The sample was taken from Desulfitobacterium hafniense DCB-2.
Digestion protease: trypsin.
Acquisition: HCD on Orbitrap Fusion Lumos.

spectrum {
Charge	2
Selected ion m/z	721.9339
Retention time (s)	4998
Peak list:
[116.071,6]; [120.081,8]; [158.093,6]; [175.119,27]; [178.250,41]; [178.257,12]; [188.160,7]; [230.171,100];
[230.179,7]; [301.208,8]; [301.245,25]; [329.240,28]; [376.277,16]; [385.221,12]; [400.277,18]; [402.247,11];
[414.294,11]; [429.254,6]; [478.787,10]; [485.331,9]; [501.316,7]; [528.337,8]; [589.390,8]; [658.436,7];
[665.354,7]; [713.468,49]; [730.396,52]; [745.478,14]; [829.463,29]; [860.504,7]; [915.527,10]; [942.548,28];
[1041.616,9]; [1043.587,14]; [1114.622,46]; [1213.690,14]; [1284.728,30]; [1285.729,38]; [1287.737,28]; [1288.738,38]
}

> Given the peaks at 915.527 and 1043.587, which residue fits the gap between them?
The difference is 128.060, which corresponds to glutamine (Q), residue mass 128.059.

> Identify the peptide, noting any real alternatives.
* (+229.16)-VAQSDVLVGGIR (confidence 99%)

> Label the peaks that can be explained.
175.119: y1
402.247: y4
501.316: y5
713.468: y7
915.527: y9
1043.587: y10
1114.622: y11
329.240: b1
400.277: b2
528.337: b3
730.396: b5
829.463: b6
942.548: b7
1041.616: b8
158.093: y1-17
385.221: y4-17
301.245: a1
230.171: whole tag

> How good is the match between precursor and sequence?
Against the calculated m/z of 721.9301, the error is +5.3 ppm.

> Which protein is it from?
Precorrin-6y C5,15-methyltransferase (Decarboxylating), CbiE subunit (Dhaf_1296, B8G234), residues 71 to 82.

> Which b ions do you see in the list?
b1, b2, b3, b5, b6, b7 and b8.